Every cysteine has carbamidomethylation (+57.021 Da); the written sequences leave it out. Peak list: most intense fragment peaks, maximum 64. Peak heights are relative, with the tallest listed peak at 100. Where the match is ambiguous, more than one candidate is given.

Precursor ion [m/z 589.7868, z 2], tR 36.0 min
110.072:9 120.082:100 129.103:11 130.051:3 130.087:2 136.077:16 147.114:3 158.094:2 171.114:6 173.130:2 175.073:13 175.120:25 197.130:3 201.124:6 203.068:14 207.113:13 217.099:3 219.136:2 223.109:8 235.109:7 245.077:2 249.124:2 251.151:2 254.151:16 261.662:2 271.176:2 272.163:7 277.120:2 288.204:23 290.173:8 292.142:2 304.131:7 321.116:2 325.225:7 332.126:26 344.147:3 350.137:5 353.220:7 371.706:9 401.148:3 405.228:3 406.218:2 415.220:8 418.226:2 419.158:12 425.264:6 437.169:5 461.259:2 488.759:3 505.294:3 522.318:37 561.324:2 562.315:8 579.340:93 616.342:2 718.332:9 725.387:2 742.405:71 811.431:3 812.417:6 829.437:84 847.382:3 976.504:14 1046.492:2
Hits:
1. DSFSYGPHLR	very strong, 99%
Modified residues: none; Precursor mass error: +6.3 ppm; Taxon: Homo sapiens; Neutral mass: 1177.559 Da; Order not shown by the fragments: D1-S2
Identified fragments:
110.072 → H immonium
120.082 → F immonium
136.077 → Y immonium
158.094 → y1-17
175.073 → a2
175.120 → y1
203.068 → b2
207.113 → internal SF-28
217.099 → internal SF-18
235.109 → internal SF
251.151 → internal HL
271.176 → y2-17
288.204 → y2
290.173 → y5^2+
292.142 → internal GPH
332.126 → b3-18
350.137 → b3
371.706 → y6^2+
405.228 → internal GPHL
406.218 → y7-18^2+
415.220 → y7^2+
419.158 → b4-18
425.264 → y3
437.169 → b4
488.759 → y8^2+
505.294 → y4-17
522.318 → y4
562.315 → y5-17
579.340 → y5
742.405 → y6
811.431 → y7-18
812.417 → y7-17
829.437 → y7
976.504 → y8

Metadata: The sample was taken from Homo sapiens. The sample was digested using trypsin. MS2 fragmentation method: HCD.